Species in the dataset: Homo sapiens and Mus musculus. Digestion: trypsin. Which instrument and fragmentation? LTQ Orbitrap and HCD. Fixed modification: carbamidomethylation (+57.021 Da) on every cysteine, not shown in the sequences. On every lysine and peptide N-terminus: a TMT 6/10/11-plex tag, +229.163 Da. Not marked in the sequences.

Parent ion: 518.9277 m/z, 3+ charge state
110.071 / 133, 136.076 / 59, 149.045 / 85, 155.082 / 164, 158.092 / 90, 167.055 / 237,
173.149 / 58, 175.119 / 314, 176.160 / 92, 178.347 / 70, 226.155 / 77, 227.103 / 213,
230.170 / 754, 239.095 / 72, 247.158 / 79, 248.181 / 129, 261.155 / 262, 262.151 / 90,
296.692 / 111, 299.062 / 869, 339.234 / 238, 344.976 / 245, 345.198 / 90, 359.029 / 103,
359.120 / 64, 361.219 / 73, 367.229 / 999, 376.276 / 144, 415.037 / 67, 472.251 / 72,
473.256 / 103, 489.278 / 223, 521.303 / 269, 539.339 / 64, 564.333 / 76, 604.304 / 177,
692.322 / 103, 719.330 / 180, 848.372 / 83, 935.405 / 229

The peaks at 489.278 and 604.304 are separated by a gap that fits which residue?
The distance between the peaks is 115.026, which fits the residue mass of aspartate (D), 115.027.

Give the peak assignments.
175.12 y_1, 262.15 y_2, 361.22 y_3, 489.28 y_4, 604.30 y_5, 719.33 y_6, 848.37 y_7, 935.41 y_8, 367.23 b_1, 521.30 b_3, 261.16 b_3^2, 158.09 y_1-NH3, 472.25 y_4-NH3, 345.20 b_5-H2O^2, 339.23 a_1, 155.08 internal-PG, 359.12 internal-DDQ, 110.07 immonium H, 230.17 cleaved tag

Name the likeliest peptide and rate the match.
HPGVSEDDQVSR
Probability: 0.99